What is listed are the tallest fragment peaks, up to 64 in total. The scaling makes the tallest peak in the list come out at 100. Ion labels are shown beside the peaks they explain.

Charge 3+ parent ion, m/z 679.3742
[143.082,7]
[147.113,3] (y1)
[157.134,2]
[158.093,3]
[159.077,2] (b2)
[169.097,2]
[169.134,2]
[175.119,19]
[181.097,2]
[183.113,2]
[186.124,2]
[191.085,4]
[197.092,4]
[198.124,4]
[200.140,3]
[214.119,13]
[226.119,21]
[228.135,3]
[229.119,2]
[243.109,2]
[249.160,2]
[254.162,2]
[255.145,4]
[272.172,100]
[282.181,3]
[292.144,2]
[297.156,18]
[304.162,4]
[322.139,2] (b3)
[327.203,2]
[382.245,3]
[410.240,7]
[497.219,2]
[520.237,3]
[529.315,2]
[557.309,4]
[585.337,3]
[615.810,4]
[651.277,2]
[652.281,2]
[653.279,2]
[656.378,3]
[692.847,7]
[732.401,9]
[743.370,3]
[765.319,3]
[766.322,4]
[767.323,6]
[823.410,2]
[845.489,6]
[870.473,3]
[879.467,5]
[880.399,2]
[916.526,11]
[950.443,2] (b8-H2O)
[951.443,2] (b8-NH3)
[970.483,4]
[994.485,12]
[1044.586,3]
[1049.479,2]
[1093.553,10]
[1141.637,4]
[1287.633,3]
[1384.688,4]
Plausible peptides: {"TGYIYQEIILRPVDEVK": "60%"}
Measured neutral mass: 2035.101 Da
Probably mixed in: SMPQALFVVDPR (2+, m/z 680.36): y1 175.119; y2 272.172; y5 585.337; y6 732.401; y7 845.489; y8 916.526; y9 1044.586; y10 1141.637

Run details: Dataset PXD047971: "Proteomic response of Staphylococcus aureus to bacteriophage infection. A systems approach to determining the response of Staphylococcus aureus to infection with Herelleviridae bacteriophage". The sample under study is from Staphylococcus aureus. Sample conditions: strain: SA191REV (sequence type 239); material: cells; medium: LB. Proteins were subjected to digestion with trypsin. The data come from Q Exactive HF.